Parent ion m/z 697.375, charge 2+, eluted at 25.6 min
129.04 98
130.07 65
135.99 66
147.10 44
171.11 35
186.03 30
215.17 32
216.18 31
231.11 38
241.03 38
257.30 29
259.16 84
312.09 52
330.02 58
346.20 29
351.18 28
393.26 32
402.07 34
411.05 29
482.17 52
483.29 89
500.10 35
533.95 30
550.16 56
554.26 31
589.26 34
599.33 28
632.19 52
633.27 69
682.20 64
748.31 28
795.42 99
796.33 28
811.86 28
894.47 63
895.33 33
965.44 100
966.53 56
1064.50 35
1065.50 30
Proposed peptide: EEAVAVLQAHQAK - 0.99
Elemental formula: C60H100N18O20
Theoretical neutral mass: 1392.7361 Da
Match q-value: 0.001
Cleavage: one end was not made by the enzyme
Marked peaks: 129.04 -> y1-H2O, 147.10 -> y1, 231.11 -> a2, 241.03 -> b2-H2O, 259.16 -> b2, 312.09 -> b3-H2O, 330.02 -> b3, 346.20 -> y3, 411.05 -> b4-H2O, 482.17 -> b5-H2O, 483.29 -> y4, 500.10 -> b5, 554.26 -> y5, 599.33 -> b6, 682.20 -> y6, 795.42 -> y7, 796.33 -> y7 M+1, 894.47 -> y8, 895.33 -> y8 M+1, 965.44 -> y9, 966.53 -> y9 M+1, 1064.50 -> y10

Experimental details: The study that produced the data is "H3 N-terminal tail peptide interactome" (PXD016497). Derived from Xenopus laevis. Experimental condition: material: egg extract; extract: biotinylated H3.3 N-terminal tail peptide pull-down, streptavidin beads. The protein sample was treated with trypsin for digestion. Note that the data were acquired on Orbitrap Fusion with HCD fragmentation. Expect fragment mass errors of up to 0.5 m/z.